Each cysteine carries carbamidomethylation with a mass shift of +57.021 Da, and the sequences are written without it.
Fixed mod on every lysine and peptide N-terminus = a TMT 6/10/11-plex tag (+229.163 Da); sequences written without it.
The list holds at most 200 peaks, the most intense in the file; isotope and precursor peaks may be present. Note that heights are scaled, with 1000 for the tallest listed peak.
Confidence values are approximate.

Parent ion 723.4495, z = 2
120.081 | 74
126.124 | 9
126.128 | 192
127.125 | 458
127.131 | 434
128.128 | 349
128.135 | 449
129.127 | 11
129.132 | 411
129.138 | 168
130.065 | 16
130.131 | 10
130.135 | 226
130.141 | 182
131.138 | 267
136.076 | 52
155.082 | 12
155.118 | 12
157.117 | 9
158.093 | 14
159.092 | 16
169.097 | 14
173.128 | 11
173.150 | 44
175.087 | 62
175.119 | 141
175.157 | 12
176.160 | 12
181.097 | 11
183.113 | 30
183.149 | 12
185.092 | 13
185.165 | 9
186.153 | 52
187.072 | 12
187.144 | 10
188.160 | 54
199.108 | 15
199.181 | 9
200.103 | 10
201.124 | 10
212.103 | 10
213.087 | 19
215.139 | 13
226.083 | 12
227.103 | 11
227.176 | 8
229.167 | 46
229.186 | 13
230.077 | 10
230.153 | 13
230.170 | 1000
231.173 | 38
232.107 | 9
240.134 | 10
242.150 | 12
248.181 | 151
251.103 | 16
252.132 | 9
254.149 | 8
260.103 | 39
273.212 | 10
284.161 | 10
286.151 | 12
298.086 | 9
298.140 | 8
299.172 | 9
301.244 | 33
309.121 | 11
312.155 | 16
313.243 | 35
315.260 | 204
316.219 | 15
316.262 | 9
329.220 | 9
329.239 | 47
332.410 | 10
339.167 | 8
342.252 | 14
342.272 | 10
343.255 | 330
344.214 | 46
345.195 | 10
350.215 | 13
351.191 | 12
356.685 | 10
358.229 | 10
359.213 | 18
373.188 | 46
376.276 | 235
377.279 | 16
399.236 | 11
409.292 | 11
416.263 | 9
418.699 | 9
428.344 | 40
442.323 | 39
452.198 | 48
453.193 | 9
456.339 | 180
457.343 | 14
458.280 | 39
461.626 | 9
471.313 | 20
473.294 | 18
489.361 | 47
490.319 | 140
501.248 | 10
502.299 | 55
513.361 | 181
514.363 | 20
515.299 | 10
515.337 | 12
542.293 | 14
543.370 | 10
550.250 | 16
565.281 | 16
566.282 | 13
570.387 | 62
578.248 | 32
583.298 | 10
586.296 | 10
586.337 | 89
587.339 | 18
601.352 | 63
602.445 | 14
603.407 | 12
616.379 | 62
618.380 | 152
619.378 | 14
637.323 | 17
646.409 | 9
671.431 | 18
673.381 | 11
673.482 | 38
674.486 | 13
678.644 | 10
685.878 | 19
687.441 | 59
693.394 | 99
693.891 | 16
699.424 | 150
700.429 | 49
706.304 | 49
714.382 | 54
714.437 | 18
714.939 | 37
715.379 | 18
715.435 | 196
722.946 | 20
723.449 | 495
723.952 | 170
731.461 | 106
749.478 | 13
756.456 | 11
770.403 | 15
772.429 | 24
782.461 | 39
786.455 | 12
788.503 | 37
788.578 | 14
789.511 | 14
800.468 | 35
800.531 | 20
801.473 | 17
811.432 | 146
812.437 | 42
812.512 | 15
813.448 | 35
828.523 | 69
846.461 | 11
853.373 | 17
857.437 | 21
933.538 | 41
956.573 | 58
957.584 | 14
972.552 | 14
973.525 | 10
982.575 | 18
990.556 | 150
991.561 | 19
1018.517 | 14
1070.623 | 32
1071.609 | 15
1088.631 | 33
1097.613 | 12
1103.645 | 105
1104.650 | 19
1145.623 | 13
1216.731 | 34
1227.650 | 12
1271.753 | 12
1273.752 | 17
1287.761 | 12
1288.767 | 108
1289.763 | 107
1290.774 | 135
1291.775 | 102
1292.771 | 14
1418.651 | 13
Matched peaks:
376.28: y1+
490.32: y2+
618.38: y3+
731.46: y4+
933.54: y5+
990.56: y6+
1103.65: y7+
343.26: b1+
456.34: b2+
513.36: b3+
715.44: b4+
828.52: b5+
956.57: b6+
1070.62: b7+
473.29: y2-NH3+
601.35: y3-NH3+
973.53: y6-NH3+
315.26: a1+
428.34: a2+
687.44: a4+
714.44: precursor-H2O++
714.94: precursor-NH3++
723.45: precursor++
373.19: int(LGW(ox))
501.25: int(GW(ox)IQ)
159.09: imm W
230.17: whole tag
126.12: tag reporter
126.13: tag reporter
127.13: tag reporter
127.13: tag reporter
128.13: tag reporter
128.14: tag reporter
129.13: tag reporter
129.13: tag reporter
129.14: tag reporter
130.13: tag reporter
130.14: tag reporter
130.14: tag reporter
131.14: tag reporter
231.17: whole tag isotope
316.26: a1+ isotope
377.28: y1+ isotope
457.34: b2+ isotope
514.36: b3+ isotope
619.38: y3+ isotope
723.95: precursor++ isotope
957.58: b6+ isotope
991.56: y6+ isotope
1104.65: y7+ isotope
Suggested sequence: LLGW(ox)IQNK (fairly high, 90%)
Modified residues: oxidation on W4 | Molecular formula: C62[13C]8H114N14[15N]2O16 | Precursor error: +2.5 ppm | Explained intensity: 65% | Bonds covered: 7 of 7 | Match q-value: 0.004 | Neutral mass: 1444.884 Da

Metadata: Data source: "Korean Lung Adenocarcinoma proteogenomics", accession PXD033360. The material is from Homo sapiens. The sample: material: lung tissue; clinical group: never-smoker lung adenocarcinoma without EGFR or ALK alteration; extract: tryptic peptides, high-pH reversed-phase fraction, global proteome; fraction: 7. Enzyme used for proteolysis: trypsin. MS2 spectra: HCD, acquired on Q Exactive.